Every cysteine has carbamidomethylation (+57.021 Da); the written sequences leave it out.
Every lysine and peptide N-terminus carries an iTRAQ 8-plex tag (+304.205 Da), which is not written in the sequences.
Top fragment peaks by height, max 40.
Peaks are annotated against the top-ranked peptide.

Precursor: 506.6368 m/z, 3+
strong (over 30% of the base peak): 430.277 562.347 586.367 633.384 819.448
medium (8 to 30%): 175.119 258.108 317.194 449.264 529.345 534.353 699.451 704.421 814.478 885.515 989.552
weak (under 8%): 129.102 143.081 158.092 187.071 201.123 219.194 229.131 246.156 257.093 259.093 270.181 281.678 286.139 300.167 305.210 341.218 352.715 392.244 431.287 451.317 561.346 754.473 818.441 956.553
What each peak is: 175.119 is y1, 246.156 is y2, 317.194 is y3, 430.277 is y4, 529.345 is y5, 586.367 is y6, 699.451 is y7, 814.478 is y8, 885.515 is y9, 956.553 is y10, 392.244 is b1, 449.264 is b2, 562.347 is b3, 633.384 is b4, 704.421 is b5, 819.448 is b6, 989.552 is b8, 158.092 is y1-NH3, 229.131 is y2-NH3, 300.167 is y3-NH3, 534.353 is a3, 143.081 is int. AA, 187.071 is int. AN[Deamidated], 258.108 is int. AAN[Deamidated], 270.181 is int. IGV, 286.139 is int. N[Deamidated]IG, 341.218 is int. GVLA, 305.210 is cleaved tag
Putative peptide: SGLAAN[Deamidated]IGVLAAR
Probability: 99%
Intensity explained: 91%
Source protein: Uncharacterized protein (PTTT1_LOCUS14250, A0A8J9S3Q2)
Residues: 30-42
Precursor neutral mass: 1516.889 Da

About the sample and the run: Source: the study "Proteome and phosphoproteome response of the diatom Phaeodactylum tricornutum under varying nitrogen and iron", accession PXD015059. The sample material stems from Phaeodactylum tricornutum. Experimental condition: material: cells. Digested with trypsin. The peptides were measured on LTQ Orbitrap Velos.